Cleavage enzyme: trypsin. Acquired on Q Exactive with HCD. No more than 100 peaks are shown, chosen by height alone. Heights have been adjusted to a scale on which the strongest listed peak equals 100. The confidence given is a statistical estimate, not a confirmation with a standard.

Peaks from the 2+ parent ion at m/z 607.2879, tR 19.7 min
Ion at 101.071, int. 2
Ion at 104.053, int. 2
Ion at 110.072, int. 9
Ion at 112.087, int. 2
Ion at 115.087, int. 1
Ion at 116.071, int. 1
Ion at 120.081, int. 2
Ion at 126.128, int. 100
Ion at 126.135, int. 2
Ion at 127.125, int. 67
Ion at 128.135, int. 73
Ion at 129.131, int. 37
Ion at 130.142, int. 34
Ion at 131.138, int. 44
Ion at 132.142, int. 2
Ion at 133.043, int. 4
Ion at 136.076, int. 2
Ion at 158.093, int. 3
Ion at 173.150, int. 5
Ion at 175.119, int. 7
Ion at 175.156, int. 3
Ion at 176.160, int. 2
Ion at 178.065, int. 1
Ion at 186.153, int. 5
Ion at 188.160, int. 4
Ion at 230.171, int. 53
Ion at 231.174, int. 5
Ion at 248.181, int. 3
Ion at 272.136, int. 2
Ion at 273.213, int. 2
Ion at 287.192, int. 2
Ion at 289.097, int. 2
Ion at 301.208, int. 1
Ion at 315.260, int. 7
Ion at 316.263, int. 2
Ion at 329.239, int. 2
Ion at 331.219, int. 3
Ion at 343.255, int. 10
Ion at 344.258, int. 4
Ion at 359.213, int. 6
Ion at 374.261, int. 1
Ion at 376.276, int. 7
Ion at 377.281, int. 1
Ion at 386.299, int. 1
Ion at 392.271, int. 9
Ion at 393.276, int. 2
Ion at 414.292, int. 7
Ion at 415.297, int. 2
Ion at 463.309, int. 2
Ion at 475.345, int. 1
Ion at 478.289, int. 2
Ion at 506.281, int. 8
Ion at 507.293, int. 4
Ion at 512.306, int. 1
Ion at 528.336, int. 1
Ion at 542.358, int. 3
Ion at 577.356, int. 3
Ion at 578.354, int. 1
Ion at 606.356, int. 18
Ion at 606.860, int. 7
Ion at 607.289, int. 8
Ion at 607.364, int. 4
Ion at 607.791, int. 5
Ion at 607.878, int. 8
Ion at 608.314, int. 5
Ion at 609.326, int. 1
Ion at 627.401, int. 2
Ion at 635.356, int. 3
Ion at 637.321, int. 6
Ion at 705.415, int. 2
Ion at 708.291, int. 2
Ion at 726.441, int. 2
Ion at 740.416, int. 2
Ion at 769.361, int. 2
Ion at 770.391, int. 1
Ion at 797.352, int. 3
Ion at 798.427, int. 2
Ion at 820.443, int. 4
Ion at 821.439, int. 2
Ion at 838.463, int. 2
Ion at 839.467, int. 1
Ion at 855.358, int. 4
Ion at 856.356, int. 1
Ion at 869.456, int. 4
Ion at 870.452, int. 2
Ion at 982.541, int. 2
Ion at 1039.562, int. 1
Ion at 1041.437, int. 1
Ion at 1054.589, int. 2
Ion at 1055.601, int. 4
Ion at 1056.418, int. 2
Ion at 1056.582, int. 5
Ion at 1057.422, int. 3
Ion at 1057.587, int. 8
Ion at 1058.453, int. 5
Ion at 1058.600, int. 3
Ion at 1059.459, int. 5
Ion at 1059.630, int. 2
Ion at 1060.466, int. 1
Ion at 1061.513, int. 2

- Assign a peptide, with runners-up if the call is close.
  (tmt)-EFMC(cam)QNR
Certainty: near certain

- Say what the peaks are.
  175.119 y1
708.291 y5
855.358 y6
359.213 b1
506.281 b2
637.321 b3
797.352 b4
158.093 y1-NH3
272.136 y2-NH3
331.219 a1
478.289 a2
609.326 a3
769.361 a4
607.289 parent^2
101.071 imm. Q
104.053 imm. M
112.087 imm. R-NH3
120.081 imm. F
133.043 imm. C(cam)
230.171 tag ion
126.128 reporter
126.135 reporter
127.125 reporter
128.135 reporter
129.131 reporter
130.142 reporter
131.138 reporter
132.142 reporter 13C
231.174 tag ion 13C
607.791 parent^2 13C
856.356 y6 13C

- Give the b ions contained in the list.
  b1, b2, b3 and b4.

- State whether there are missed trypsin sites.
  There are none.

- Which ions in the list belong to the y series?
  y1, y5 and y6.

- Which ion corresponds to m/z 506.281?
  m/z 506.281 is due to b2, that is, the first 2 residues (EF), charge 1+.